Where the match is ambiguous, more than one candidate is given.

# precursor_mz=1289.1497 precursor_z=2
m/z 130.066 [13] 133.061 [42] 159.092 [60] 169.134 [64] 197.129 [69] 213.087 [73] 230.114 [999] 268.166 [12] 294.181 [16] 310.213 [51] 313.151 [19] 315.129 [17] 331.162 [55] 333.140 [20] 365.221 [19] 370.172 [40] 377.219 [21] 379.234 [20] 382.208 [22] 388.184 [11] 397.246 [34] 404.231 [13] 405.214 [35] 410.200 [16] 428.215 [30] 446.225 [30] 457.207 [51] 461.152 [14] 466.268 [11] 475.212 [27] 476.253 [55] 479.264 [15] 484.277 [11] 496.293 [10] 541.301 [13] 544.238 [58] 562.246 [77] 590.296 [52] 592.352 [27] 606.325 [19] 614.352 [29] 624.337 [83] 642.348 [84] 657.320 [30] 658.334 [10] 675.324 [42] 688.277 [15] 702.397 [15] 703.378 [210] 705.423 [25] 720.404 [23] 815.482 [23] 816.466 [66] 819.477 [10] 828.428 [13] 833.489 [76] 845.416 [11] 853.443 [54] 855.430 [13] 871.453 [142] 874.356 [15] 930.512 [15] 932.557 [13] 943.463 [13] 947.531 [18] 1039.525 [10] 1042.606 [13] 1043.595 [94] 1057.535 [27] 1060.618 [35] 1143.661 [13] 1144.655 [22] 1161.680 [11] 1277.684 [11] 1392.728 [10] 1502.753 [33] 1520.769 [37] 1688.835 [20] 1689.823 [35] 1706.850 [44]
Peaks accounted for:
133.061 y1+
159.092 immonium W
169.134 int. PV-CO
197.129 int. PV
213.087 y2-NH3+
230.114 y2+
268.166 int. PVA
294.181 int. PPV
310.213 int. PVL
313.151 y3-H2O+
331.162 y3+
333.140 int. SSGT
365.221 int. PPVA
370.172 y4-H2O+
382.208 int. PVAN
388.184 y4+
397.246 int. PVLS
404.231 b4-H2O+
405.214 b4-NH3+
457.207 y5-H2O+
461.152 int. TDED
475.212 y5+
476.253 b5-NH3+
479.264 int. PPVAN
484.277 int. PVLSS
496.293 int. WPVL
541.301 int. PVLSSG
544.238 y6-H2O+
562.246 y6+
590.296 b6-NH3+
657.320 y7-H2O+
702.397 b7-H2O+
703.378 b7-NH3+
720.404 b7+
815.482 b8-H2O+
816.466 b8-NH3+
833.489 b8+
853.443 y9-H2O+
871.453 y9+
930.512 b9-NH3+
947.531 b9+
1039.525 y10-H2O+
1042.606 b10-H2O+
1043.595 b10-NH3+
1057.535 y10+
1060.618 b10+
1143.661 b11-H2O+
1502.753 b14-H2O+
1520.769 b14+
1688.835 b15-H2O+
1689.823 b15-NH3+
1706.850 b15+
Peptide candidates:
  QPPVANLINLTDEDWPVLSSGTPN: firm
Mods: none
Elemental formula: C114H177N29O39
Calculated monoisotopic mass: 2576.2758 Da
Precursor error: +3.5 ppm
Intensity explained: 83%
Bond coverage: 12 of 23
From protein: Protein transport protein Sec16B (SEC16B, Q96JE7)
Stretches of unproven order: Q1-L7, T11-D14, P16-L18

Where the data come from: This sample is of Homo sapiens origin. Fragmentation mode: HCD.